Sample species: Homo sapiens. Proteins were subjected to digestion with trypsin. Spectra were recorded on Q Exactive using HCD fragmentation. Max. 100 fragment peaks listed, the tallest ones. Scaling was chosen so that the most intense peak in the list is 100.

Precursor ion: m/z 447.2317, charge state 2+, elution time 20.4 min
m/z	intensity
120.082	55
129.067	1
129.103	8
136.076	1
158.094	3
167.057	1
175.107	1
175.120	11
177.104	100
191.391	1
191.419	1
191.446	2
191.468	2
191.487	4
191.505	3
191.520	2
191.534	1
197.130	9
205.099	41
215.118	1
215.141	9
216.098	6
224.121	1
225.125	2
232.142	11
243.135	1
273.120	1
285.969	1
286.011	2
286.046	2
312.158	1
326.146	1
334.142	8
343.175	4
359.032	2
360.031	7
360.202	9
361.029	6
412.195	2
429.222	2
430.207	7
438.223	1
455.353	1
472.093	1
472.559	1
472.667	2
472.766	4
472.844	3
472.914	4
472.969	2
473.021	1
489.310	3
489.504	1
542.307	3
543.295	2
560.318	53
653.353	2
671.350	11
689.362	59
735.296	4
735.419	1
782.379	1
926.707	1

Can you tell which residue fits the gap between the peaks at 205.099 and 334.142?
Gap: 129.043 | Match: glutamate (E) | Residue mass: 129.043

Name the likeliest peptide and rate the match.
GFEISQGR
Confidence: firm

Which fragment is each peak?
immonium F = 120.082; y1-NH3 = 158.094; y1 = 175.120; a2 = 177.104; b2 = 205.099; y2-NH3 = 215.118; int EI-CO = 215.141; int SQ = 216.098; y4²⁺ = 224.121; int EI-H2O = 225.125; y2 = 232.142; int EI = 243.135; int SQG = 273.120; b3 = 334.142; y3-NH3 = 343.175; y3 = 360.202; y4-H2O = 429.222; y4-NH3 = 430.207; precursor-H2O²⁺ = 438.223; y5-H2O = 542.307; y5-NH3 = 543.295; y5 = 560.318; y6-H2O = 671.350; y6 = 689.362

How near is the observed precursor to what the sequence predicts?
The theoretical m/z is 447.2274, which gives an error of +9.6 ppm.